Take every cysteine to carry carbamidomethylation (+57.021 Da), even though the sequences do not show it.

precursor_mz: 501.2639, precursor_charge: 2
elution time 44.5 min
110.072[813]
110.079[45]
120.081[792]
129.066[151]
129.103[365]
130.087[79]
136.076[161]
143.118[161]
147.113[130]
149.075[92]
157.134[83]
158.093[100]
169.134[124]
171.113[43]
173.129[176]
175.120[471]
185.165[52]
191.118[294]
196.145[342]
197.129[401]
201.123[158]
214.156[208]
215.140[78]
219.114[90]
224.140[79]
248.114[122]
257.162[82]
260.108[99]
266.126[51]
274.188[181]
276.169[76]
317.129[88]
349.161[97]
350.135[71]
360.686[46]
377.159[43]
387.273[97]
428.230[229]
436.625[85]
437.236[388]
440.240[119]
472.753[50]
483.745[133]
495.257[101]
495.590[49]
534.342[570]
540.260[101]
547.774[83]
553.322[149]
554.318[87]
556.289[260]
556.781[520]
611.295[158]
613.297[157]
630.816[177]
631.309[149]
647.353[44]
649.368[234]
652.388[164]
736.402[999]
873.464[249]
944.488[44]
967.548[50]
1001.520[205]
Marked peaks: 175.12 -> y(1) +R; 274.19 -> y(2) +V; 387.27 -> y(3) +I; 534.34 -> y(4) +F; 649.37 -> y(5) +D; 736.40 -> y(6) +S; 873.46 -> y(7) +H; 437.24 -> y(7)^2; 472.75 -> y(8)^2 +A; 129.07 -> b(2) +GA; 266.13 -> b(3) +H; 158.09 -> y(1)-17; 257.16 -> y(2)-17; 428.23 -> y(7)-18^2; 248.11 -> b(3)-18; 1001.52 -> parent; 350.14 -> internal SDF; 110.07 -> H immonium; 120.08 -> F immonium
Possible identities:
#1 GAHSDFIVR [secure, 99%]
Mods: none
Chemical formula: C44H68N14O13
Mass error: +4.2 ppm
Protein: cGMP-dependent protein kinase 1 (PRKG1, Q13976)
Position in protein: 415-423
Order not fixed by the main ion series: none

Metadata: Sample origin: Homo sapiens. The method of fragmentation was HCD.